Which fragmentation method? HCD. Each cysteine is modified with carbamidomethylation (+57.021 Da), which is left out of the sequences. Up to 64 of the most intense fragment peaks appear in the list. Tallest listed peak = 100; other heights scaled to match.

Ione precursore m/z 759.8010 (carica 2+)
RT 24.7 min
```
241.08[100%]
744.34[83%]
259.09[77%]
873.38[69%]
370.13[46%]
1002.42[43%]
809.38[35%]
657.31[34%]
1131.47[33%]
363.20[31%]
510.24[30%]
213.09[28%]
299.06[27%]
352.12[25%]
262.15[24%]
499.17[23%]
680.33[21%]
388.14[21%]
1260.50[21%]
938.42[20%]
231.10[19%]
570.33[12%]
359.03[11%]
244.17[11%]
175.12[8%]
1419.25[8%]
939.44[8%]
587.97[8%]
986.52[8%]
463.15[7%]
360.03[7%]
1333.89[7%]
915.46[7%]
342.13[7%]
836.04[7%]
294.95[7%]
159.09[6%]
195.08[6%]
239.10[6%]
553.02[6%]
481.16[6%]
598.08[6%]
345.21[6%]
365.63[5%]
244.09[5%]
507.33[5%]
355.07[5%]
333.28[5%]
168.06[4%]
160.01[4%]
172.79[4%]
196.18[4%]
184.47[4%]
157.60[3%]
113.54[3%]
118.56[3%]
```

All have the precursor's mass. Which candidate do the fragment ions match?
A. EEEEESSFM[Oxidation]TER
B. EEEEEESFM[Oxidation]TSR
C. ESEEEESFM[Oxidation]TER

The answer is B, EEEEEESFM[Oxidation]TSR. Per candidate, the matched b and y ions number 7 for A, 12 for B and 1 for C.

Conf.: 99%
Fragment matches:
mz,ion
175.12,y1
231.10,a2
241.08,b2-H2O
259.09,b2
262.15,y2
363.20,y3
370.13,b3-H2O
388.14,b3
499.17,b4-H2O
510.24,y4
657.31,y5
680.33,y6-CH4SO
744.34,y6
809.38,y7-CH4SO
873.38,y7
938.42,y8-CH4SO
1002.42,y8
1131.47,y9
1260.50,y10